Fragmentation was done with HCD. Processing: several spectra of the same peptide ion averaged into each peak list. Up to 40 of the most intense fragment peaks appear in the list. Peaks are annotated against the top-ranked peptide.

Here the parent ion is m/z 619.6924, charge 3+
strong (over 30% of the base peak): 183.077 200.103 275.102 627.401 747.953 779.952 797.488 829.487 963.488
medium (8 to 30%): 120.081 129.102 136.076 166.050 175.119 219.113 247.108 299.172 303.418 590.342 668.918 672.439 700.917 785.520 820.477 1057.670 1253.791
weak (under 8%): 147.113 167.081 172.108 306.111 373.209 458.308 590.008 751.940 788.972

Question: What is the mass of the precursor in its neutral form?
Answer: Neutral mass = 3 × (m/z − 1.00728) = 1856.055 Da.

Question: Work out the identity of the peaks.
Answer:
200.103	b2
829.487	y16^2
779.952	y15^2
183.077	b2-NH3
627.401	y12^2
797.488	y16-CH4SO^2
747.953	y15-CH4SO^2
1253.791	y12
1057.670	y10
672.439	y6
700.917	y13^2
175.119	y1
785.520	y7
299.172	b3
668.918	y13-CH4SO^2
820.477	y16-H2O^2
458.308	y4
172.108	a2
306.111	int GTM[Oxidation]

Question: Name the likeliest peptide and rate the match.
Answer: AQVGTM[Oxidation]PVGSKLTLGLLR - 99%

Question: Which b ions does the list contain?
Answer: b2 and b3.

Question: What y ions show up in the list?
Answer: y1, y4, y6, y7, y10, y12, y13, y15 and y16.

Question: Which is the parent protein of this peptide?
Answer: Periplasmic serine endoprotease DegP (degP, P0C0V0), residues 352 to 369.